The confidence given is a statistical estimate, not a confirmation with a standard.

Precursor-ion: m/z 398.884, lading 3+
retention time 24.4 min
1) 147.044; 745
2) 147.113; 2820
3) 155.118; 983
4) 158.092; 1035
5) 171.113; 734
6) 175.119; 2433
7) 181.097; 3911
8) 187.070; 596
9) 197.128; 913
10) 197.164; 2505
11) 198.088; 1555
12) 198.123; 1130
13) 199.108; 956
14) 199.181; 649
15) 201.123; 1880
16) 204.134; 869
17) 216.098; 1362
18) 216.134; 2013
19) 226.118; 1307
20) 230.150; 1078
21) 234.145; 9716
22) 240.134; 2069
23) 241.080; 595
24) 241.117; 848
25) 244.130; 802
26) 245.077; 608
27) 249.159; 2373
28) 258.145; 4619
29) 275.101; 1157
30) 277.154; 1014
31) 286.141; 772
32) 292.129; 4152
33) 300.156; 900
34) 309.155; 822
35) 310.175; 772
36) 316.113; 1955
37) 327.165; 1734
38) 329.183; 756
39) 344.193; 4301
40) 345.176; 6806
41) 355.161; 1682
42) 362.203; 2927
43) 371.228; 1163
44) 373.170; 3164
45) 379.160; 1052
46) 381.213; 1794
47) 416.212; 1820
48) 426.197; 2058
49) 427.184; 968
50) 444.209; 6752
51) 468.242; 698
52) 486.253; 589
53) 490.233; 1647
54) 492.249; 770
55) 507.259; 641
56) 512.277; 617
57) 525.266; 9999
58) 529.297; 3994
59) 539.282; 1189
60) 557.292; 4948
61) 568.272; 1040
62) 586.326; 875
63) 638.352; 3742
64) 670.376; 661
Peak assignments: {"y(1) +K": 147.11, "y(2) +S": 234.15, "y(3) +Q": 362.20, "y(4) +Y": 525.27, "y(5) +L": 638.35, "b(2) +KE": 258.15, "b(3) +D": 373.17, "b(4) +A": 444.21, "b(5) +L": 557.29, "b(6) +L": 670.38, "y(2)-H2O": 216.13, "y(3)-H2O": 344.19, "y(4)-H2O": 507.26, "b(2)-H2O": 240.13, "b(2)-NH3": 241.12, "b(3)-H2O": 355.16, "b(4)-H2O": 426.20, "b(4)-NH3": 427.18, "b(5)-H2O": 539.28, "a(2)": 230.15, "a(3)": 345.18, "a(4)": 416.21, "a(5)": 529.30, "int. DA": 187.07, "int. QS-H2O": 198.09, "int. QS": 216.10, "int. ED": 245.08, "int. LY-CO": 249.16, "int. LY": 277.15, "int. YQ": 292.13, "int. DAL": 300.16, "int. EDA": 316.11, "int. YQS": 379.16}
Best hit: KEDALLYQSK, probability 0.99
Modifications: none; Theoretical neutral mass: 1193.6292 Da; Matched intensity: 72%; Backbone bonds with an ion: 8 of 9; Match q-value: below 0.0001; Source protein: Emerin (EMD, P50402); Residues: 79-88; Order taken from the database: K1-E2

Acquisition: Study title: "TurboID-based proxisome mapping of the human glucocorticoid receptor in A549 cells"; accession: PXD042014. The analysed material came from Homo sapiens. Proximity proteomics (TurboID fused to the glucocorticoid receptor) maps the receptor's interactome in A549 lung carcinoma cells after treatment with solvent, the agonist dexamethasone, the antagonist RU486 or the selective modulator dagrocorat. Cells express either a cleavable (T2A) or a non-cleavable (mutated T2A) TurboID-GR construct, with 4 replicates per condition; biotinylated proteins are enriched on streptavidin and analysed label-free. Doxycycline-induced TurboID-GR A549 cells biotin-labelled 2 h with ligand; RIPA lysis, streptavidin sepharose pull-down, on-bead trypsin digestion, C18 cleanup; nanoLC (Aurora C18, 90 min) Q Exactive HF, DDA top-12, label-free. Conditions of this sample: strain: A549; material: cells; extract: streptavidin pull-down of biotinylated proteins. Digestion enzyme: trypsin. Instrument = Q Exactive HF; fragmentation = HCD.